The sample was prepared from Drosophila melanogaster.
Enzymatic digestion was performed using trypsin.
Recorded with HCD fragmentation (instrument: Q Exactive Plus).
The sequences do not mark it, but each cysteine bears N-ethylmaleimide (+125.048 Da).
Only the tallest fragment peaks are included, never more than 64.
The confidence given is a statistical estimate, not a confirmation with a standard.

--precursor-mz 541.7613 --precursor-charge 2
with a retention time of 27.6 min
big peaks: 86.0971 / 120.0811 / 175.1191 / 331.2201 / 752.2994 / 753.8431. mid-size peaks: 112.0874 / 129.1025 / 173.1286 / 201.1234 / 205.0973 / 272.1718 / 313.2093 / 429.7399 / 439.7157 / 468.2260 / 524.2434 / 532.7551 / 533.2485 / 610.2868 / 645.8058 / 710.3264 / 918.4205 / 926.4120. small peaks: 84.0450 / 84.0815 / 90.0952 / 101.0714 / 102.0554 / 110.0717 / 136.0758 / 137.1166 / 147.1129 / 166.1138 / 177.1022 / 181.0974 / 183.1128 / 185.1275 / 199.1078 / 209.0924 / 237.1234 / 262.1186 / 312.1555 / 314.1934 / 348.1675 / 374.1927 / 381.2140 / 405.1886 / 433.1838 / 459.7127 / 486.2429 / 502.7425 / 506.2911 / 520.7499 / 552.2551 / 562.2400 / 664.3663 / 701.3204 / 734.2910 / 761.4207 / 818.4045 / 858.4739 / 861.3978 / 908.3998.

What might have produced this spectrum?
FGGGGGFGDRR, high, 99%

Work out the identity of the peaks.
331.2201 [y2]; 120.0811 [imm(F)]; 175.1191 [y1]; 752.2994 [b9]; 533.2485 [precursor-NH3^2]; 532.7551 [precursor-H2O^2]; 468.2260 [y10^2]; 112.0874 [imm(R-NH3)]; 313.2093 [y2-H2O]; 205.0973 [b2]; 439.7157 [y9^2]; 918.4205 [y10-NH3]; 177.1022 [a2]; 861.3978 [y9-NH3]; 734.2910 [b9-H2O]; 908.3998 [b10]; 486.2429 [y4-NH3]; 262.1186 [b3]; 314.1934 [y2-NH3]; 405.1886 [a6]; 459.7127 [y10-NH3^2]; 433.1838 [b6]; 562.2400 [b7-H2O]

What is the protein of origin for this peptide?
ATP-dependent RNA helicase p62 (Rm62, P19109), residues 209 to 219.

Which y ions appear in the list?
y1, y2, y9 and y10.